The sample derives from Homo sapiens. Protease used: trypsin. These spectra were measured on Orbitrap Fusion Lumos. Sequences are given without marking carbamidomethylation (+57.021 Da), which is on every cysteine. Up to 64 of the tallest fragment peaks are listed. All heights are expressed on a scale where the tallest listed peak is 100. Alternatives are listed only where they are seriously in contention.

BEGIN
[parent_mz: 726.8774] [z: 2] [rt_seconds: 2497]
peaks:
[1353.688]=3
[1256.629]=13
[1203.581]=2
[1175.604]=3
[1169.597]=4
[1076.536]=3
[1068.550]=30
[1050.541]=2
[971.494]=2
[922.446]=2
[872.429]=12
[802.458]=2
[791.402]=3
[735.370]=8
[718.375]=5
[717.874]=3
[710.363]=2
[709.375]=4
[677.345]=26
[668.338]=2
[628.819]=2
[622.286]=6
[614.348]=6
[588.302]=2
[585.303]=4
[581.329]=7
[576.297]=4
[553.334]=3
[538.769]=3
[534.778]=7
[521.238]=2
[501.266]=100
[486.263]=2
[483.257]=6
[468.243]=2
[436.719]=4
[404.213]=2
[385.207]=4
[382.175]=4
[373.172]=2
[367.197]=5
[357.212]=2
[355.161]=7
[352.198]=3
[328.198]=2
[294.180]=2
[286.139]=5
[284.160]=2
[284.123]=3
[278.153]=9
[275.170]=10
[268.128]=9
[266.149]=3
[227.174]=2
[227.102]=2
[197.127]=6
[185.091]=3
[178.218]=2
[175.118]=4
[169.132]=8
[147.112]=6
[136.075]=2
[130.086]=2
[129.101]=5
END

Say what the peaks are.
147.112 [y1+]; 278.153 [y2+]; 521.238 [y4+]; 622.286 [y5+]; 735.370 [y6+]; 872.429 [y7+]; 436.719 [y7++]; 971.494 [y8+]; 1068.550 [y9+]; 534.778 [y9++]; 1169.597 [y10+]; 585.303 [y10++]; 1256.629 [y11+]; 628.819 [y11++]; 1353.688 [y12+]; 677.345 [y12++]; 197.127 [b2+]; 284.160 [b3+]; 385.207 [b4+]; 581.329 [b6+]; 1175.604 [b11+]; 588.302 [b11++]; 129.101 [y1-H2O+]; 130.086 [y1-NH3+]; 1050.541 [y9-H2O+]; 576.297 [y10-H2O++]; 668.338 [y12-H2O++]; 266.149 [b3-H2O+]; 367.197 [b4-H2O+]; 169.132 [a2+]; 357.212 [a4+]; 553.334 [a6+]; 717.874 [precursor-H2O++]; 185.091 [int PS]; 268.128 [int PST-H2O]; 286.139 [int PST]; 352.198 [int HLT]; 718.375 [precursor-H2O++ isotope]

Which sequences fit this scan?
VPSTPVHLTNEMK
Conf.: near certain

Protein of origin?
Tyrosine-protein phosphatase non-receptor type 13 (PTPN13, Q12923), residues 1185 to 1197.

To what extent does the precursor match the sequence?
m/z (calc) = 726.8794; error = -2.8 ppm.

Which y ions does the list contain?
y1, y2, y4, y5, y6, y7, y8, y9, y10, y11 and y12.

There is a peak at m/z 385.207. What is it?
m/z 385.207 represents b4+, namely the first 4 residues (VPST), charge 1+.